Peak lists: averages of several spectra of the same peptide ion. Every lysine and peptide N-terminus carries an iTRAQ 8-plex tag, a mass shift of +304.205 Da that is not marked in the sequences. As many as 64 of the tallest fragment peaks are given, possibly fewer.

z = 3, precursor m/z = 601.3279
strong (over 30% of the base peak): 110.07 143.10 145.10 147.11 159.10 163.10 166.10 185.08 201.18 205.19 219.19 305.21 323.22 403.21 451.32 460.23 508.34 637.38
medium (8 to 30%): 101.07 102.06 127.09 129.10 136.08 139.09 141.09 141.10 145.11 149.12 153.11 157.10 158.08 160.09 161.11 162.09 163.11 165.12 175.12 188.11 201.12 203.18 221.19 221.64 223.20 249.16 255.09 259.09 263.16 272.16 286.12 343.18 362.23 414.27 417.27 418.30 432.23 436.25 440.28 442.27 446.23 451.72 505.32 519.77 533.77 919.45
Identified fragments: 110.07 (imm H), 451.32 (y1), 460.23 (b5++), 305.21 (tag ion), 508.34 (y2), 403.21 (b4++), 637.38 (y3), 442.27 (b1), 221.64 (b1++), 272.16 (b2++), 919.45 (b5), 414.27 (a1), 263.16 (b2-H2O++), 102.06 (imm E), 451.72 (b5-NH3++), 533.77 (b6++)
Peptide candidates:
1. HTFDNFVEGK (very high)
Modified residues: only the fixed ones; Calculated monoisotopic mass: 1800.9620 Da; Protein: Chromosomal replication initiator protein DnaA (dnaA, P03004); Species: Escherichia coli; Order taken from the database: F3-D4

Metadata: Taxon: Escherichia coli. Fragmentation = HCD.